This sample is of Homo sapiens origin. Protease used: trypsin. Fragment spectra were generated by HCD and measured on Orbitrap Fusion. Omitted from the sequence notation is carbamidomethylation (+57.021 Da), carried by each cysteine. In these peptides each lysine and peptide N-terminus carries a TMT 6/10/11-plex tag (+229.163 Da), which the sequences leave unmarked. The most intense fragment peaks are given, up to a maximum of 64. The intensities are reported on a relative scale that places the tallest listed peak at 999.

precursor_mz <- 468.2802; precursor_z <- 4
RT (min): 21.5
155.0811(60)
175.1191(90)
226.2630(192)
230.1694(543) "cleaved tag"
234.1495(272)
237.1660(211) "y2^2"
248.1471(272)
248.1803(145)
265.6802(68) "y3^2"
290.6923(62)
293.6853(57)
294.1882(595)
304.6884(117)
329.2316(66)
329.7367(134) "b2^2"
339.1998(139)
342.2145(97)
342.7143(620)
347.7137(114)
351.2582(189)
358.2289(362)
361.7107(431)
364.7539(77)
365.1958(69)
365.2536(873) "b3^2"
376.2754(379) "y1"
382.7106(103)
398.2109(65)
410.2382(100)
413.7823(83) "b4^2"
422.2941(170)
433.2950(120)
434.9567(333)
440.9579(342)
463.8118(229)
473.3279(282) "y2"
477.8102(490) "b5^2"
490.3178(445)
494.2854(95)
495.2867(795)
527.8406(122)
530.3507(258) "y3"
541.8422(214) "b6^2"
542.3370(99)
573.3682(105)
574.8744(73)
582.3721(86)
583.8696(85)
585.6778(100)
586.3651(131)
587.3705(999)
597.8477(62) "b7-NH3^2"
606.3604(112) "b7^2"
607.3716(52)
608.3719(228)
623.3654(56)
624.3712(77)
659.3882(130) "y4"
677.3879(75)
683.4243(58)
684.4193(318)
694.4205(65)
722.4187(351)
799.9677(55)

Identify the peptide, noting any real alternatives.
{"AKAPQQEEGPK": "99%"}

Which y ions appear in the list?
y1, y2, y3 and y4.

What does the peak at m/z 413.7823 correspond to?
The peak at m/z 413.7823 is the ion b4^2, which here means the first 4 residues (AKAP), charge 2+.

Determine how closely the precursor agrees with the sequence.
Compared with the calculated m/z (468.2805), the error amounts to -0.6 ppm.